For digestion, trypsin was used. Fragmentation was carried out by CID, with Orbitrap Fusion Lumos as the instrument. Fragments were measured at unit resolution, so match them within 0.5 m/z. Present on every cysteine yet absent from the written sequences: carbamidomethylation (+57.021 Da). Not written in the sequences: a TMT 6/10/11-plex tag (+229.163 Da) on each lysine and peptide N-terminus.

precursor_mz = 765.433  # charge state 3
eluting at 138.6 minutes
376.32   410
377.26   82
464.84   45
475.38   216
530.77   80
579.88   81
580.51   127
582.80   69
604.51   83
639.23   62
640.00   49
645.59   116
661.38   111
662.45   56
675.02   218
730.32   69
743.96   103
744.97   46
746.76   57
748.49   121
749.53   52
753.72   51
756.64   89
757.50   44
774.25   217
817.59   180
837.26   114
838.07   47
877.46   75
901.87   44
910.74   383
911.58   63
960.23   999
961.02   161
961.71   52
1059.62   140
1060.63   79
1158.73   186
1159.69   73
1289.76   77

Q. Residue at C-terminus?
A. K, lysine.

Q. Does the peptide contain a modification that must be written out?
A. No, there is none to report.

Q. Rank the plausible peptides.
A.
- LALFNSAIVMQESGEVK	99%

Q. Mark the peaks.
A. 376.32 (y1); 475.38 (y2); 604.51 (y3); 661.38 (y4); 748.49 (y5); 877.46 (y6); 675.02 (y10(2+)); 1059.62 (b8); 530.77 (b8(2+)); 1158.73 (b9); 579.88 (b9(2+)); 1289.76 (b10); 645.59 (b10(2+)); 774.25 (b12(2+)); 817.59 (b13(2+)); 910.74 (b15(2+)); 960.23 (b16(2+)); 837.26 (b14-H2O(2+)); 377.26 (y1 iso1); 662.45 (y4 iso1); 749.53 (y5 iso1); 1060.63 (b8 iso1); 1159.69 (b9 iso1)